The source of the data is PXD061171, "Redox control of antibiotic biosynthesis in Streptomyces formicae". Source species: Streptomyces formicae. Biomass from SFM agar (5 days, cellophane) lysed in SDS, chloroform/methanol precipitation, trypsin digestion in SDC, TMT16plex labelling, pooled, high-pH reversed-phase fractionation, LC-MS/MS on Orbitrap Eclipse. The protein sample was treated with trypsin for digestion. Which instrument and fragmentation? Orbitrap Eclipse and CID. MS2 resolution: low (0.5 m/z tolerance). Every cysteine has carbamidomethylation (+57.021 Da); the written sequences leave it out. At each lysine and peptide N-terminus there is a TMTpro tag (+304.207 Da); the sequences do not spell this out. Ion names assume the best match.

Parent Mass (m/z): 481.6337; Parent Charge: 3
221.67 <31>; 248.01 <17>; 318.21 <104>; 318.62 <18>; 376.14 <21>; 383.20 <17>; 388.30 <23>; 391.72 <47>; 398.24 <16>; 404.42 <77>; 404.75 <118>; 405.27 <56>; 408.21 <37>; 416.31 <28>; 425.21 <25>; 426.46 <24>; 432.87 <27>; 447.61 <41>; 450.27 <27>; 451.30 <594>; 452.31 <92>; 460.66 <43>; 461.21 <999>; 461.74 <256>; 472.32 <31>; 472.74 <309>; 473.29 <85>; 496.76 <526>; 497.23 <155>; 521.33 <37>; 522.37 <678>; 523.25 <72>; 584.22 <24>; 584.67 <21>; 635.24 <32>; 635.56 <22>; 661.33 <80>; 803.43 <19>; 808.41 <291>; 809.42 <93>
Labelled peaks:
461.21: b5++
522.37: y2+
451.30: y1+
808.41: b4+
497.23: b6++
404.75: b4++
318.21: y3++
809.42: b4+ isotope
523.25: y2+ isotope
635.56: y3+
Putative peptide: FNELLAK
Match confidence: 85%
Could also be: DLGAFLAK, probability 10%
Share of listed intensity explained: 60%; Bond coverage: 3 of 6; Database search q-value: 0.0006; Neutral mass: 1441.879 Da